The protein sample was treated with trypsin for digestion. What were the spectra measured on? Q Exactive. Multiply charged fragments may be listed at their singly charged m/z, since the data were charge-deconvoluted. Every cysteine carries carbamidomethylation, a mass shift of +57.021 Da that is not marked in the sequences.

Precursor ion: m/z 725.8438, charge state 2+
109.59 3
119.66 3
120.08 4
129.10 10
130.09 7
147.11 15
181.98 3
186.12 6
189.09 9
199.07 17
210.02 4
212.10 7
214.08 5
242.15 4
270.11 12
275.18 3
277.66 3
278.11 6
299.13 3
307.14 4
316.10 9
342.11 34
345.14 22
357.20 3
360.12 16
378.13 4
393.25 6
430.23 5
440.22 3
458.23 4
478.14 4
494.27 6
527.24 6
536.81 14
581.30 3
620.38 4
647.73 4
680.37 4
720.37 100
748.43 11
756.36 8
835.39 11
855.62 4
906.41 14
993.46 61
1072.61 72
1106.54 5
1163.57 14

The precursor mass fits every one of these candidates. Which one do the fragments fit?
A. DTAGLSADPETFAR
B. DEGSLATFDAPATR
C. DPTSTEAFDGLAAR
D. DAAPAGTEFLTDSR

The answer is A, DTAGLSADPETFAR.

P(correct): 99%
Ions assigned: y4 at 494.27 | y6 at 720.37 | y7 at 835.39 | y8 at 906.41 | y9 at 993.46 | y10 at 1106.54 | y11 at 1163.57 | b4 at 345.14 | b5 at 458.23 | b2-18 at 199.07 | b3-18 at 270.11 | b5-18 at 440.22 | b6-18 at 527.24 | a2 at 189.09 | a5 at 430.23 | imm(F) at 120.08